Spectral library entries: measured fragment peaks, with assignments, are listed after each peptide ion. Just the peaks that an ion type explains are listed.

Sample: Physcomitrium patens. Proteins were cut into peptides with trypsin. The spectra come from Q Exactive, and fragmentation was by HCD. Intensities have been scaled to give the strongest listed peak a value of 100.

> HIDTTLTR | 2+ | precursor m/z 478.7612
110.072 100 imm H
158.093 4 y1-17
175.120 15 y1
223.155 80 a2
251.150 80 b2
259.139 4 y2-17
348.164 3 b3-18
469.756 3 parent-18^2+
490.294 2 y4
591.345 22 y5
706.375 61 y6
819.459 30 y7
Probability correct: 99%